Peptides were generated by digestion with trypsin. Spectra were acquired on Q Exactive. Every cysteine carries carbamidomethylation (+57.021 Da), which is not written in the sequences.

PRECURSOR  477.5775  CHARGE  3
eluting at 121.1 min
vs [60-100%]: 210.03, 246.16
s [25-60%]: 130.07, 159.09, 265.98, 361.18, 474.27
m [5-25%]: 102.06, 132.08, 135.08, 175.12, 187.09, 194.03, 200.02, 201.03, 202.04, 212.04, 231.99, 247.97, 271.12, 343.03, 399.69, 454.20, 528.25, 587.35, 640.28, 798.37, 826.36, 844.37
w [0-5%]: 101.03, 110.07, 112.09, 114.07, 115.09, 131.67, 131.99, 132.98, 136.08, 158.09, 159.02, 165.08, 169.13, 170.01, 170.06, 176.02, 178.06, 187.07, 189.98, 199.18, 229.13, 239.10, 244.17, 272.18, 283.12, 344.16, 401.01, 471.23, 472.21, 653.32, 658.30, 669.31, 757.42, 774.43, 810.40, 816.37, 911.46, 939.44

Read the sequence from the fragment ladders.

Precursor m/z 477.5775, charge 3+, neutral mass 1429.711 Da.

Series: y; read from: C-terminus; start: water plus a proton (19.018):
y1 175.12: +156.10 = R
y2 246.16: +71.04 = A
y3 361.18: +115.02 = D
y4 474.27: +113.09 = L/I
y5 587.35: +113.08 = L/I
The last y ion falls 843.37 short of MH+, which corresponds to residues left unassigned

From a start of one proton (1.007), the b ions read from the N-terminal end:
b(n) 187.07: +186.06 = tentatively W, or A + D, or E + G, order unknown
b(n) 472.21: +285.14 = tentatively E + R, or V + W, order unknown
b(n) 844.37: +372.16 = a mass that would fit W + W

Reading, N- to C-terminus: [186.06][285.14][372.16]LLDAR (unresolved stretches are given as masses). Read L as L or I.

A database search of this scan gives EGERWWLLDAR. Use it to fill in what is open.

186.06: EG, 186.064 by calculation
285.14: ER, 285.144 by calculation
372.16: WW, 372.159 by calculation
Peptide mass: 1429.710 Da (calculated).

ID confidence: confident
Fragment annotation: 102.06 -> a(1), 112.09 -> imm R-NH3, 158.09 -> y(1)-NH3, 159.09 -> imm W, 175.12 -> y(1), 187.07 -> b(2), 229.13 -> y(2)-NH3, 246.16 -> y(2), 344.16 -> y(3)-NH3, 361.18 -> y(3), 454.20 -> b(4)-H2O, 472.21 -> b(4), 474.27 -> y(4), 587.35 -> y(5), 640.28 -> b(5)-H2O, 826.36 -> b(6)-H2O, 844.37 -> b(6), 939.44 -> b(7)-H2O